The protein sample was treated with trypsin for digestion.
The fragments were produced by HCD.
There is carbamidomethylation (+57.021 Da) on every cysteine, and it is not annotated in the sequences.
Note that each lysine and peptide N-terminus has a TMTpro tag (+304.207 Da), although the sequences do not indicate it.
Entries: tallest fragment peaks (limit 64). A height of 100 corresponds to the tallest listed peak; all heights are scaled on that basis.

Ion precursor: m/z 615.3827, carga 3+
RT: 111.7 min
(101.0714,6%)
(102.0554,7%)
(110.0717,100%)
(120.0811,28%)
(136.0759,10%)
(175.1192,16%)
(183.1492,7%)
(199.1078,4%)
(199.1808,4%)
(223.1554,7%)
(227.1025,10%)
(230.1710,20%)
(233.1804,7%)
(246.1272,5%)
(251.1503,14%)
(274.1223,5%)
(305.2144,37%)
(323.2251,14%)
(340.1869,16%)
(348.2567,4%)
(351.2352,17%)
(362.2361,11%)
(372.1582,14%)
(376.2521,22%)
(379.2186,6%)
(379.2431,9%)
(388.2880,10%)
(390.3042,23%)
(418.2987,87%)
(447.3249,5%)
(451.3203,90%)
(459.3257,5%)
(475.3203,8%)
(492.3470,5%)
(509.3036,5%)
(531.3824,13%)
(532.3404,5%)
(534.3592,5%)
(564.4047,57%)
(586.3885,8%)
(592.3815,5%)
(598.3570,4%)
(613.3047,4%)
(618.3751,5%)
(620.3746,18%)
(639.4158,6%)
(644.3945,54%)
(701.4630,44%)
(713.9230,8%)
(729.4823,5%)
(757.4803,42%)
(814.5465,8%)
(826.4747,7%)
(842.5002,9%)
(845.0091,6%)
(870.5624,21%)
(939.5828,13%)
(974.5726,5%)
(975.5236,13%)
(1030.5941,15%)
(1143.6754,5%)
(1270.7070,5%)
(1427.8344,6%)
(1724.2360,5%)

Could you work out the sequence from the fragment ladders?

Precursor: m/z 615.3827; charge: 3+; neutral mass: 1843.126 Da.

y ions: C-terminus first, starting mass water plus a proton (19.018):
y1 451.3203: +432.3025 = K(+304.21)
y2 564.4047: +113.0844 = L/I
y3 701.4630: +137.0583 = H
y4 814.5465: +113.0835 = L/I
y5 974.5726: +160.0261 = C(+57.02)
The gap from the last y ion to the whole peptide (MH+) is 869.56, which corresponds to a gap (residues unknown)

b ladder (N-terminus first), start = proton (1.007):
b1 418.2987: +417.2914 = L/I with the terminal +304.21
b3 644.3945: +226.0958 = maybe E + P; order not shown
b4 757.4803: +113.0858 = L/I
b5 870.5624: +113.0821 = L/I
b6 1030.5941: +160.0317 = C(+57.02)
b7 1143.6754: +113.0813 = L/I
From the end of the b ladder to the whole peptide (MH+, less water): 682.45 = a gap (residues unknown)

These steps get as far as L[226.0958]LLCLHLK, leaving the gaps open. Mass does not tell L from I, so L stands for either.

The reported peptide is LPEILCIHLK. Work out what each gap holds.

The gap of 226.0958 is PE, calculated 226.095.
Calculated mass 1843.125 Da; observed 1843.126 Da.

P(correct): 0.99
Peak labels: 102.0554 [immonium E] | 110.0717 [immonium H] | 199.1078 [int. PE-CO] | 223.1554 [int. IH-CO] | 227.1025 [int. PE] | 246.1272 [int. LC-CO] | 251.1503 [int. IH] | 274.1223 [int. LC] | 305.2144 [cleaved tag] | 340.1869 [int. PEI] | 351.2352 [y3^2] | 390.3042 [a1] | 418.2987 [b1] | 451.3203 [y1] | 564.4047 [y2] | 613.3047 [int. PEILC] | 644.3945 [b3] | 701.4630 [y3] | 713.9230 [y9^2] | 729.4823 [a4] | 757.4803 [b4] | 814.5465 [y4] | 870.5624 [b5] | 974.5726 [y5] | 1030.5941 [b6] | 1143.6754 [b7]